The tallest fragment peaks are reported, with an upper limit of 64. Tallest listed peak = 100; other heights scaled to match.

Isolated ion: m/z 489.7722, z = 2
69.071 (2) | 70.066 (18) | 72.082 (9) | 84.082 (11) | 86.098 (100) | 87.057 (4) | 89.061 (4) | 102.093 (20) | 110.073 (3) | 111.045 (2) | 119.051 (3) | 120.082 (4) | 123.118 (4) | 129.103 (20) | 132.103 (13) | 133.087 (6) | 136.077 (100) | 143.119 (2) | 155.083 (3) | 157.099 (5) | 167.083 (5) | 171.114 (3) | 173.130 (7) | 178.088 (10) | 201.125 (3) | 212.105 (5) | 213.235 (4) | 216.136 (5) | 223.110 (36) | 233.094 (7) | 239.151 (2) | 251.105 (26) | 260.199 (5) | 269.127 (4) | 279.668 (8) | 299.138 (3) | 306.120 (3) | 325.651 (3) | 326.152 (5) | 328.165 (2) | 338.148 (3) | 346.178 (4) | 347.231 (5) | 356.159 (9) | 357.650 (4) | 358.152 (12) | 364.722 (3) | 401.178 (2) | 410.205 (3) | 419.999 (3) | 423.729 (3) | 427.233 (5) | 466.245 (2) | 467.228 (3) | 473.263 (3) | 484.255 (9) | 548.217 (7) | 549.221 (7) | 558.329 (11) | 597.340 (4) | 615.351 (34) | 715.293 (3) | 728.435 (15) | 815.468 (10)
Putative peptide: YSIGPNSKL, very strong, 99%
Mods: none | Calculated monoisotopic mass: 977.5182 Da | Bond coverage: 7 of 8
Ions assigned: 132.103 [y1], 260.199 [y2], 347.231 [y3], 558.329 [y5], 279.668 [y5^2+], 615.351 [y6], 728.435 [y7], 364.722 [y7^2+], 815.468 [y8], 251.105 [b2], 597.340 [y6-18], 233.094 [b2-18], 346.178 [b3-18], 223.110 [a2], 143.119 [IG-28 internal], 155.083 [GP internal], 171.114 [IG internal], 173.130 [SI-28 internal], 201.125 [SI internal], 212.105 [PN internal], 216.136 [SK internal], 269.127 [GPN internal], 299.138 [PNS internal], 356.159 [GPNS internal], 427.233 [PNSK internal], 70.066 [imm P], 84.082 [imm K-17], 86.098 [imm L/I], 87.057 [imm N], 136.077 [imm Y]

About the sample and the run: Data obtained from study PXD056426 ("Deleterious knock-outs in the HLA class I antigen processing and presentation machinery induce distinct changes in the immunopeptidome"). Organism(s): Homo sapiens. The sample: strain: HAP1; material: cultured cells; extract: HLA class I immunopeptides (W6/32 immunoprecipitation). Keep in mind that nobody digested this sample with a protease before measuring it. Peptides were fragmented with HCD and the spectra were recorded on Q Exactive HF.